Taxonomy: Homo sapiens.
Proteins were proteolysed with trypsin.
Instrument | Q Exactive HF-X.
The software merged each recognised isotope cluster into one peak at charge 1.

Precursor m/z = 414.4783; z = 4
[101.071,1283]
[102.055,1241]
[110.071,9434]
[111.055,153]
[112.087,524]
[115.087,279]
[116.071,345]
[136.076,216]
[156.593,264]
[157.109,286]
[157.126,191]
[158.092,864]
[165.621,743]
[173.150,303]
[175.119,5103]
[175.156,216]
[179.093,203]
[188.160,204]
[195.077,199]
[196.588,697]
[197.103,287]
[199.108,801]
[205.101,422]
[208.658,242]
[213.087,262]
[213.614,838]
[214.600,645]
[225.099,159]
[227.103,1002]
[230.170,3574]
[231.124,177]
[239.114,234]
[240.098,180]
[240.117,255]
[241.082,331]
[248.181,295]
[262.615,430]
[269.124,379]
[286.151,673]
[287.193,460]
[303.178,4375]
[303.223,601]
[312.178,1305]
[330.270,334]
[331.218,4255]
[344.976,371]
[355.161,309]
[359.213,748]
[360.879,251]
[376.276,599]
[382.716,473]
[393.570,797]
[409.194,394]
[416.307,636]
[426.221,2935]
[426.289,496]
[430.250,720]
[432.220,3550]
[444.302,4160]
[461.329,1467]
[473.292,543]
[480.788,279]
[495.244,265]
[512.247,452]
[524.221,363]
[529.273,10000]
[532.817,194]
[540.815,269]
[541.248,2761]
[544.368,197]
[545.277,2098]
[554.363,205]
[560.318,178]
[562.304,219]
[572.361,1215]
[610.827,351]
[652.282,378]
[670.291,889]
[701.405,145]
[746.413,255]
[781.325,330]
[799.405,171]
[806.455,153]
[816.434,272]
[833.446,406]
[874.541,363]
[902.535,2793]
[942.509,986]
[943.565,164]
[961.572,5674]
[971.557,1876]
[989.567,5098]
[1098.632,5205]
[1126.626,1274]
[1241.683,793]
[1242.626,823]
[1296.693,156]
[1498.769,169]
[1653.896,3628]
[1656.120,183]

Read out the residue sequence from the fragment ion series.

The precursor, m/z 414.4783 with charge state 4+, has neutral mass 1653.884 Da.

With water plus a proton (19.018) as the starting point, the y ladder from the C-terminus reads:
y1 175.119: +156.101 = R
y2 303.178: +128.059 = Q
y3 432.220: +129.042 = E
y4 529.273: +97.053 = P
y 1296.693: +767.420 = a gap that this step does not resolve
Remainder from the last y ion to MH+: 358.20 = E with the terminal +229.16

From the N-terminus, the b series, with one proton (1.007) as its origin:
b1 359.213: +358.206 = E with the terminal +229.16
b2 430.250: +71.037 = A
b3 545.277: +115.027 = D
b4 902.535: +357.258 = K(+229.16)
b5 989.567: +87.032 = S
b6 1126.626: +137.059 = H

Match = (+229.16)-EADK(+229.16)SHPEQR, mass (calc.) = 1653.884 Da.

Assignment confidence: 0.99
What each peak is:
imm Q: 101.071
imm E: 102.055
imm H: 110.071
imm R-NH3: 112.087
y1-H2O: 157.109
y1-NH3: 158.092
y1: 175.119
SH-CO internal: 197.103
PE-CO internal: 199.108
SH internal: 225.099
PE internal: 227.103
intact tag: 230.170
y2-NH3: 286.151
y2: 303.178
a1: 331.218
PEQ internal: 355.161
b1: 359.213
b2: 430.250
y3: 432.220
DK(+229.16) internal: 473.292
y4-NH3: 512.247
y4: 529.273
b3: 545.277
a4: 874.541
b4: 902.535
a5: 961.572
b5-H2O: 971.557
b5: 989.567
a6: 1098.632
b6: 1126.626
y9: 1296.693